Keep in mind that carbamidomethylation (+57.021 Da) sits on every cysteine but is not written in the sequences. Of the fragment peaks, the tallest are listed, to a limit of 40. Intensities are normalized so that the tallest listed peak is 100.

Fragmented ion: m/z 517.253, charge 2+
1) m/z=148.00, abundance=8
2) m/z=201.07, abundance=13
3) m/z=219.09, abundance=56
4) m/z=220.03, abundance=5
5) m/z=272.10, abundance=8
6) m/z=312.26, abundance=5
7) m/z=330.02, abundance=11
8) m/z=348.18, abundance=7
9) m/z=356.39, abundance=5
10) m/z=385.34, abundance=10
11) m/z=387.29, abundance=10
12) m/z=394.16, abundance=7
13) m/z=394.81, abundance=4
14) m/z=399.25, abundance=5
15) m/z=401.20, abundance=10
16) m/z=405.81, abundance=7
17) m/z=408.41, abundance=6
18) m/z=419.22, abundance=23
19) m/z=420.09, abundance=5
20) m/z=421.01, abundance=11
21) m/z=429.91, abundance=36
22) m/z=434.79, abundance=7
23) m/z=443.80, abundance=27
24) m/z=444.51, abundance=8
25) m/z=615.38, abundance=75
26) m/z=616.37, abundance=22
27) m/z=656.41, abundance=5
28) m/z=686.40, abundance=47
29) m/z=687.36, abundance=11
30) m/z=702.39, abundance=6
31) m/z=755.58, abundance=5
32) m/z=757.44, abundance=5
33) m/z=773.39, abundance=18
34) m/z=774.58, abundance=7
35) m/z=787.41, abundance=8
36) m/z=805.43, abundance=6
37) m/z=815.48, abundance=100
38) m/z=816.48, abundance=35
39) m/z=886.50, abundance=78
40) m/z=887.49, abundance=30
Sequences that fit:
1. IDRMVAEAE (secure)
Elemental formula: C42H72N12O16S
Monoisotopic mass: 1032.4910 Da
Matched intensity: 76%
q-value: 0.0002
Measured neutral mass: 1032.491 Da
Residues whose order the peaks leave open: I1-D2, M4-V5
Ion assignments:
1) m/z=148.00, abundance=8, ann=y1
2) m/z=201.07, abundance=13, ann=a2 or y2-H2O
3) m/z=219.09, abundance=56, ann=y2
4) m/z=220.03, abundance=5, ann=?
5) m/z=272.10, abundance=8, ann=?
6) m/z=312.26, abundance=5, ann=?
7) m/z=330.02, abundance=11, ann=?
8) m/z=348.18, abundance=7, ann=y3
9) m/z=356.39, abundance=5, ann=?
10) m/z=385.34, abundance=10, ann=b3
11) m/z=387.29, abundance=10, ann=?
12) m/z=394.16, abundance=7, ann=?
13) m/z=394.81, abundance=4, ann=?
14) m/z=399.25, abundance=5, ann=?
15) m/z=401.20, abundance=10, ann=y4-H2O
16) m/z=405.81, abundance=7, ann=?
17) m/z=408.41, abundance=6, ann=?
18) m/z=419.22, abundance=23, ann=y4
19) m/z=420.09, abundance=5, ann=y4 iso1
20) m/z=421.01, abundance=11, ann=?
21) m/z=429.91, abundance=36, ann=?
22) m/z=434.79, abundance=7, ann=?
23) m/z=443.80, abundance=27, ann=b8 2+
24) m/z=444.51, abundance=8, ann=?
25) m/z=615.38, abundance=75, ann=b5
26) m/z=616.37, abundance=22, ann=b5 iso1
27) m/z=656.41, abundance=5, ann=?
28) m/z=686.40, abundance=47, ann=b6
29) m/z=687.36, abundance=11, ann=b6 iso1
30) m/z=702.39, abundance=6, ann=?
31) m/z=755.58, abundance=5, ann=?
32) m/z=757.44, abundance=5, ann=?
33) m/z=773.39, abundance=18, ann=?
34) m/z=774.58, abundance=7, ann=?
35) m/z=787.41, abundance=8, ann=y7-H2O or a7
36) m/z=805.43, abundance=6, ann=y7
37) m/z=815.48, abundance=100, ann=b7
38) m/z=816.48, abundance=35, ann=b7 iso1
39) m/z=886.50, abundance=78, ann=b8
40) m/z=887.49, abundance=30, ann=b8 iso1

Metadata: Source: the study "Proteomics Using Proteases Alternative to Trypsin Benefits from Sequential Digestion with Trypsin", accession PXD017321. Species of origin: Schizosaccharomyces pombe OY26. Sample conditions: strain: oy26; material: whole cell lysate; extract: in-gel digest with GluC. The digest was prepared with Glu-C. MS2 spectra: CID, acquired on LTQ Orbitrap Elite. Fragment m/z values are accurate only to about 0.5.